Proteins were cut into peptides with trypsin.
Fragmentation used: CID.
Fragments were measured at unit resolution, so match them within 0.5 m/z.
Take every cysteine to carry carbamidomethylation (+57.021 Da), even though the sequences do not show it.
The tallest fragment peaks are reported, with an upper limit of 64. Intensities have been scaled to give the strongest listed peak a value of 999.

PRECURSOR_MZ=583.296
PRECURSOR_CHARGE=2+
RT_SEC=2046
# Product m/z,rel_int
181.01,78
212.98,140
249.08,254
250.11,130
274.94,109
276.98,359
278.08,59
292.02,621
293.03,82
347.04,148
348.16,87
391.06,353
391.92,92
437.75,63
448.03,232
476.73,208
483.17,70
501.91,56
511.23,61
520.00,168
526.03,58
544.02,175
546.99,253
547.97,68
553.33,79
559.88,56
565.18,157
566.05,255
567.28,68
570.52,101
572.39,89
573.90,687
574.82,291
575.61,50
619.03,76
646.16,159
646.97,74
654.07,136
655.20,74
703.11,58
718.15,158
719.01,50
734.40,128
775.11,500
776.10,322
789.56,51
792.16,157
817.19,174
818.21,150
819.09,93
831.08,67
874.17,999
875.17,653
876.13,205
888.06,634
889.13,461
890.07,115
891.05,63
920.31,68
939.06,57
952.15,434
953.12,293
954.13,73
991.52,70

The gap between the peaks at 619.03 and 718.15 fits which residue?
Spacing 99.12 -> valine (V), residue mass 99.07.

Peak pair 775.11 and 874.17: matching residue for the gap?
The observed gap, 99.06, agrees with the residue mass of valine (V), 99.07.

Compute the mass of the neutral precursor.
1164.577 Da, obtained as 2 × (m/z − 1.00728).

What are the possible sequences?
YQVEVVTGDR
Match probability: 99%

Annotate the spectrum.
b2-NH3 274.94; b2 292.02; y3 347.04; b3 391.06; b3 isotope 391.92; y8²⁺ 437.75; y4 448.03; b4 520.00; y5 546.99; y5 isotope 547.97; precursor-H2O²⁺ 573.90; b5 619.03; y6 646.16; y6 isotope 646.97; b6 718.15; b6 isotope 719.01; y7 775.11; y7 isotope 776.10; y8 874.17; y8 isotope 875.17